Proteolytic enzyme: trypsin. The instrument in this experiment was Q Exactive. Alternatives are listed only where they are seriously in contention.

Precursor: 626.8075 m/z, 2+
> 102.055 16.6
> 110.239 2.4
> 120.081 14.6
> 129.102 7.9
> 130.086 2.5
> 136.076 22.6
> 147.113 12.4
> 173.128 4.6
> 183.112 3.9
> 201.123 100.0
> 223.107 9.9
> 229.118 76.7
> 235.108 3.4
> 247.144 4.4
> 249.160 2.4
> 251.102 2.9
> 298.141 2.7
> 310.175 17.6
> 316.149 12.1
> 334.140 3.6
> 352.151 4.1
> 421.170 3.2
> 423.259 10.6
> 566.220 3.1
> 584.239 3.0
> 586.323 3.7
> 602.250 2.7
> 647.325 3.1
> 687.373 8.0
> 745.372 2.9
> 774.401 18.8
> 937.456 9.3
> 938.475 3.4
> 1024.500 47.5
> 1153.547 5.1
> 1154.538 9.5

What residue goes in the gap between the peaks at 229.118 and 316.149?
A residue mass of 87.032, that of serine (S), matches the observed gap of 87.031.

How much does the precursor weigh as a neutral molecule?
1251.600 Da, from (m/z − 1.00728) × 2.

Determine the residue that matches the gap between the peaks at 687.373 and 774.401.
The gap amounts to 87.028; the matching residue is serine (S) at residue mass 87.032.

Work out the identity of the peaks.
y_1+ at 147.113 | y_2+ at 310.175 | y_3+ at 423.259 | y_4+ at 586.323 | y_5+ at 687.373 | y_6+ at 774.401 | y_7+ at 937.456 | y_8+ at 1024.500 | y_9+ at 1153.547 | b_2+ at 229.118 | b_3+ at 316.149 | y_1-H2O+ at 129.102 | y_1-NH3+ at 130.086 | b_3-H2O+ at 298.141 | a_2+ at 201.123 | internal SY-CO at 223.107 | internal SY at 251.102 | internal YST-H2O at 334.140 | internal YST at 352.151 | immonium E at 102.055 | immonium Y at 136.076

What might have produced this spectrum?
VESYSTYIYK (prob. 99%)

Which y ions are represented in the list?
y1, y2, y3, y4, y5, y6, y7, y8 and y9.

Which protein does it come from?
Histone H2B (THAPSDRAFT_27352, B8BX20, Thalassiosira pseudonana), residues 30 to 39 (shared; other genes: 1).

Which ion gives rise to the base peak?
Peak at m/z 201.123, assigned a_2+: the first 2 residues (VE), charge 1+, minus CO.